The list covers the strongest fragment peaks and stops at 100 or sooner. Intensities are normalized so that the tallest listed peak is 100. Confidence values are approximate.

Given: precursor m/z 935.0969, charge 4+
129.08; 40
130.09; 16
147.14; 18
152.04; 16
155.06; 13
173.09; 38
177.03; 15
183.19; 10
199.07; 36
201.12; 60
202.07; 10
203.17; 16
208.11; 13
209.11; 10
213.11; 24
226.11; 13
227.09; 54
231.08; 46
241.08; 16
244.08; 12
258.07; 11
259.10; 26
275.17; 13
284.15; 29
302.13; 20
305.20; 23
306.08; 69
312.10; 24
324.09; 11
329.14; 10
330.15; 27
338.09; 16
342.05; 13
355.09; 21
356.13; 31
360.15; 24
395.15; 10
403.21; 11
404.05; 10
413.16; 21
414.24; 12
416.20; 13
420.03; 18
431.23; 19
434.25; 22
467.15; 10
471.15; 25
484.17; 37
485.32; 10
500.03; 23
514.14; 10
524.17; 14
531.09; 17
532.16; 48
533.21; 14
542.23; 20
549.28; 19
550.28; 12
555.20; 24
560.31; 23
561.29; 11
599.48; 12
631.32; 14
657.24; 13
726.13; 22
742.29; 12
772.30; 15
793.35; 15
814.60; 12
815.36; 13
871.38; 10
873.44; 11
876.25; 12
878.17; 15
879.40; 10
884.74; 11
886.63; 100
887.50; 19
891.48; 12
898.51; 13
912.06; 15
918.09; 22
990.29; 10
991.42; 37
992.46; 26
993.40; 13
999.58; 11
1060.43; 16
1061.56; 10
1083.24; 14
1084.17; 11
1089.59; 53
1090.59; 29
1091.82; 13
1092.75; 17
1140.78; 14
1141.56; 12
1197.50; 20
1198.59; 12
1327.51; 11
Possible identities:
* AETEEAEEPEEDGEDNAS[Phospho]GSASKHS[Phospho]PTEDDESAK (confidence 75%)
* AETEEAEEPEEDGEDNASGS[Phospho]ASKHS[Phospho]PTEDDESAK (confidence 15%)
* AETEEAEEPEEDGEDNASGSAS[Phospho]KHS[Phospho]PTEDDESAK (confidence 5%)
Explained peaks, taking the likeliest candidate: y1-H2O 129.08; y1 147.14; a2 173.09; b2-H2O 183.19; b2 201.12; b3-H2O 284.15; b3 302.13; y3 305.20; b4-H2O 413.16; y4-H2O 416.20; b4 431.23; y4 434.25; y5-NH3 or a5 532.16; b5-H2O 542.23; y5 549.28; b5 560.31; b5 iso1 561.29; b6 631.32; y7 793.35; b8-H2O 871.38; y9 991.42; y9 iso1 992.46; y10-H3PO4 or y29^3+ 1060.43; y11-H3PO4 1197.50; y11-H3PO4 iso1 1198.59

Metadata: Sample species: Mus musculus. Instrument of acquisition: Orbitrap Fusion Lumos. Expect fragment mass errors of up to 0.5 m/z.